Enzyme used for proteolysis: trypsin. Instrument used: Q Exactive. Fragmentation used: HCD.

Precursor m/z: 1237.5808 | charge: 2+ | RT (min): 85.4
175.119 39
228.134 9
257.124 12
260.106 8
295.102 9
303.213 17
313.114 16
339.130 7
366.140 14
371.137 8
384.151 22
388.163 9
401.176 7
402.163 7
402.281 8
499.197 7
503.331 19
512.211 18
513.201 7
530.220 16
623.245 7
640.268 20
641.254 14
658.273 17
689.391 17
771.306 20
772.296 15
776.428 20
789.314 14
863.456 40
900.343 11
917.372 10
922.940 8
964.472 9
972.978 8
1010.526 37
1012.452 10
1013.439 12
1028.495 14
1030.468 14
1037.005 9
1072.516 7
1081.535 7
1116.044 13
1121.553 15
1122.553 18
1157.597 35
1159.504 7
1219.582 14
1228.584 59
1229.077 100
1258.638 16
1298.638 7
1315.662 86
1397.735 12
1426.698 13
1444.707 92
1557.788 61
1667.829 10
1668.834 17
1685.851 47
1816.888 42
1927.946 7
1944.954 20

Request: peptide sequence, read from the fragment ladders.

The precursor at m/z 1237.5808, charge 2+, has a neutral mass of 2473.147 Da.

y ladder, starting at 19.018 for water plus a proton, read from the C-terminus:
y1 175.119: +156.101 = R
y2 303.213: +128.094 = K
y3 402.281: +99.068 = V
y4 503.331: +101.050 = T
y(n) 689.391: +186.060 = possibly W, or A + D, or E + G (order not shown)
y(n) 776.428: +87.037 = S
y(n) 863.456: +87.028 = S
y(n) 1010.526: +147.070 = F
y(n) 1157.597: +147.071 = F
y(n) 1258.638: +101.041 = T
y(n) 1315.662: +57.024 = G
y(n) 1444.707: +129.045 = E
y(n) 1557.788: +113.081 = L/I
y(n) 1685.851: +128.063 = Q
y(n) 1816.888: +131.037 = M
y(n) 1944.954: +128.066 = Q
Mass difference, last y ion to MH+: 529.20 = an unresolved gap

b ladder, starting at 1.007 for a proton, read from the N-terminus:
b(n) 402.163: +401.156 = an unresolved gap
b(n) 530.220: +128.057 = Q
b(n) 658.273: +128.053 = Q
b(n) 789.314: +131.041 = M
b(n) 917.372: +128.058 = Q
b(n) 1030.468: +113.096 = L/I
b(n) 1159.504: +129.036 = E

Partial sequence: (401.156 Da)QQMQLEGTFFSS(186.060 Da)TVKR. Any L could be I.

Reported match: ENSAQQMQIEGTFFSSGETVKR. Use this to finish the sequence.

401.156 Da is ENSA, whose residues add up to 401.155.
186.060 Da is GE, whose residues add up to 186.064.
Its calculated mass is 2473.154 Da, and the precursor gives 2473.147.

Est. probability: 0.99
Fragment assignments: 175.119 -> y_1+; 257.124 -> internal QQ; 260.106 -> internal QM; 303.213 -> y_2+; 313.114 -> b_3-H2O+; 384.151 -> b_4-H2O+; 388.163 -> internal QQM; 401.176 -> internal NSAQ; 402.163 -> b_4+; 402.281 -> y_3+; 503.331 -> y_4+; 512.211 -> b_5-H2O+; 513.201 -> b_5-NH3+; 530.220 -> b_5+; 640.268 -> b_6-H2O+; 641.254 -> b_6-NH3+; 658.273 -> b_6+; 689.391 -> y_6+; 771.306 -> b_7-H2O+; 772.296 -> b_7-NH3+; 776.428 -> y_7+; 789.314 -> b_7+; 863.456 -> y_8+; 900.343 -> b_8-NH3+; 917.372 -> b_8+; 964.472 -> y_17-NH3++; 972.978 -> y_17++; 1010.526 -> y_9+; 1012.452 -> b_9-H2O+; 1013.439 -> b_9-NH3+; 1028.495 -> y_18-NH3++; 1030.468 -> b_9+; 1037.005 -> y_18++; 1072.516 -> y_19++; 1116.044 -> y_20++; 1157.597 -> y_10+; 1159.504 -> b_10+; 1228.584 -> precursor-H2O++; 1229.077 -> precursor-NH3++; 1258.638 -> y_11+; 1298.638 -> y_12-NH3+; 1315.662 -> y_12+; 1426.698 -> y_13-H2O+; 1444.707 -> y_13+; 1557.788 -> y_14+; 1667.829 -> y_15-H2O+; 1668.834 -> y_15-NH3+; 1685.851 -> y_15+; 1816.888 -> y_16+; 1944.954 -> y_17+